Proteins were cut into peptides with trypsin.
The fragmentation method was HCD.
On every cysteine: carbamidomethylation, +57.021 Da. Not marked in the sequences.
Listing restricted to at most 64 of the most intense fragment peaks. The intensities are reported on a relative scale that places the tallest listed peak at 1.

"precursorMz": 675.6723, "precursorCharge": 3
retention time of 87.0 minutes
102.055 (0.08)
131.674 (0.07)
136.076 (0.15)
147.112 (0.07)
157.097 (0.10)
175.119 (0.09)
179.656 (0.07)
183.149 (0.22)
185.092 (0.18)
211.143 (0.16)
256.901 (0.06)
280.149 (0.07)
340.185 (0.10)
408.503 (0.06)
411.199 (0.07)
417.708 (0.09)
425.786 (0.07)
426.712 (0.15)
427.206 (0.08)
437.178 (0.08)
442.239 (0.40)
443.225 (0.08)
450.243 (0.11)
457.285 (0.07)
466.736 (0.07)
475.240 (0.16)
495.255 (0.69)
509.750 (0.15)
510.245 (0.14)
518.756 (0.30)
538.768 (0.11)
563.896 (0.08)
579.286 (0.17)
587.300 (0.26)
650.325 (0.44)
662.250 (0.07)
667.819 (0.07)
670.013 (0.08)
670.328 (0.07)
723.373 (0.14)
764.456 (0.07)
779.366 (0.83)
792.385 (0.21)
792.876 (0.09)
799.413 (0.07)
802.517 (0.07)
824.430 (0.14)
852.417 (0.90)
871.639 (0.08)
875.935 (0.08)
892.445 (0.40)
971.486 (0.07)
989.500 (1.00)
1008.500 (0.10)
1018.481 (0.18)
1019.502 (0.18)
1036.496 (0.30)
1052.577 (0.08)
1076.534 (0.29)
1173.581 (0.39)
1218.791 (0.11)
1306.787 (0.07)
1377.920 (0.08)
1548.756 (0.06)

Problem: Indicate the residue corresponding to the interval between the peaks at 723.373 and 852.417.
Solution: They sit 129.044 apart, and that matches glutamate (E) (residue mass 129.043).

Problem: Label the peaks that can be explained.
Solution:
175.119: y1
450.243: y3
579.286: y4
650.325: y5
779.366: y6
892.445: y7
989.500: y8
495.255: y8²⁺
1076.534: y9
538.768: y9²⁺
1173.581: y10
587.300: y10²⁺
792.385: y14²⁺
442.239: b3
723.373: b6
852.417: b7
426.712: b7²⁺
475.240: b8²⁺
1036.496: b9
518.756: b9²⁺
971.486: y8-H2O
417.708: b7-H2O²⁺
1018.481: b9-H2O
509.750: b9-H2O²⁺
510.245: b9-NH3²⁺
157.097: PS-CO internal
183.149: PL-CO internal
185.092: PS internal
211.143: PL internal
340.185: PLE internal
102.055: imm(E)

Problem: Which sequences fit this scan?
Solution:
  (+42.01)-KRDPPSEPSPLEAEFQR, probability 98%

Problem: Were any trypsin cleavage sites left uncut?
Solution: 2 missed: after K1 and R2.